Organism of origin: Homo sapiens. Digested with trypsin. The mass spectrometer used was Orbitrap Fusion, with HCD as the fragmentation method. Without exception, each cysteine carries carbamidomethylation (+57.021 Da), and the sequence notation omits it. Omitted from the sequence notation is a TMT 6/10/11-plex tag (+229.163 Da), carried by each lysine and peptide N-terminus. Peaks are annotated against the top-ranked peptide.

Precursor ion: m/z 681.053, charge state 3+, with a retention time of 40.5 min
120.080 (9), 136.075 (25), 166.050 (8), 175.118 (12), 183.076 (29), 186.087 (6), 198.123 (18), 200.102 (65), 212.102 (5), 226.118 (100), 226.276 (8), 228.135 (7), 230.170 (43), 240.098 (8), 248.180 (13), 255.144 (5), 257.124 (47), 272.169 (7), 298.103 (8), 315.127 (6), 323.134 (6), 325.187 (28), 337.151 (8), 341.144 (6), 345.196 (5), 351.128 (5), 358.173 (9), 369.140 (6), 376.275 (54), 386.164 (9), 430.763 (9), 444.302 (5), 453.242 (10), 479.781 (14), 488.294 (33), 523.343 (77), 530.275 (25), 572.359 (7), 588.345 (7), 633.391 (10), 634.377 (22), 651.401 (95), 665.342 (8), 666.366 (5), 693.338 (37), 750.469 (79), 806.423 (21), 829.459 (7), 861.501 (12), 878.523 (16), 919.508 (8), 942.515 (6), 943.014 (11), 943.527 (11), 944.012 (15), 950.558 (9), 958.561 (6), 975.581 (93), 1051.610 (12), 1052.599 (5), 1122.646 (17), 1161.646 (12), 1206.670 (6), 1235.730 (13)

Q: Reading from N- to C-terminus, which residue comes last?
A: It is arginine (R).

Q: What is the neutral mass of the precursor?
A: 2040.137 Da, found by subtracting 1.00728 from the m/z and multiplying the difference by 3.

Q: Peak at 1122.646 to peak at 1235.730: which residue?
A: The spacing of 113.084 matches leucine or isoleucine (L/I), whose residue mass is 113.084.

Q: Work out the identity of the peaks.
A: y1 +R 175.118 | y2 +P 272.169 | y6 950.558 | y7 +T 1051.610 | y8 +A 1122.646 | y9 +L 1235.730 | b1 +D 345.196 | b3 +GQ 530.275 | b4 +Y 693.338 | b5 +I 806.423 | b6 +L 919.508 | y2-NH3 255.144 | a4 665.342 | Y immonium 136.075 | cleaved tag 230.170

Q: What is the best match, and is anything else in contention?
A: DGQYILATGTYKPR [0.99]

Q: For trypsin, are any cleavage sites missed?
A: Count: 0.